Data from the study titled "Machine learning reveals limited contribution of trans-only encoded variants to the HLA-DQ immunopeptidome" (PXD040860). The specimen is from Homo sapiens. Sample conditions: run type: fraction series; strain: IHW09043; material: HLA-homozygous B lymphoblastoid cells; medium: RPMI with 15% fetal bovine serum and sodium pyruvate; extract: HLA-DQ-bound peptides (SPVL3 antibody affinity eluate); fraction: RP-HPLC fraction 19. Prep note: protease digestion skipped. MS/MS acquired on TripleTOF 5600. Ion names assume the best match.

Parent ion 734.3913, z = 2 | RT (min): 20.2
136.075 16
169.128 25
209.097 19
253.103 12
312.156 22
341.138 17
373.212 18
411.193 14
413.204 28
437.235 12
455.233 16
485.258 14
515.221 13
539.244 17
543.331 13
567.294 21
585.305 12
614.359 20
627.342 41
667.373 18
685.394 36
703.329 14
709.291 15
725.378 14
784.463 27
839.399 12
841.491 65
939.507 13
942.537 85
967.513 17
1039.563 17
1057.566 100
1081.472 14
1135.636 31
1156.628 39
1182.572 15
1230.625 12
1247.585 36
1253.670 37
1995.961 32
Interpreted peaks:
* 312.156 = b3
* 413.204 = internal PVDT
* 543.331 = y5
* 614.359 = y6
* 627.342 = y13++
* 685.394 = y7
* 725.378 = prec-H2O++
* 784.463 = y8
* 841.491 = y9
* 942.537 = y10
* 1039.563 = y11-H2O
* 1057.566 = y11
* 1156.628 = y12
* 1253.670 = y13
Hits:
1. DVPVDTGVAARTPAV, probability 99%
Matched intensity: 54% | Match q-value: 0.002 | Protein: Tumor protein D54 (TPD52L2, O43399) | Organism: Homo sapiens | Precursor neutral mass: 1466.768 Da | Order not shown by the fragments: D1-V2, R11-V15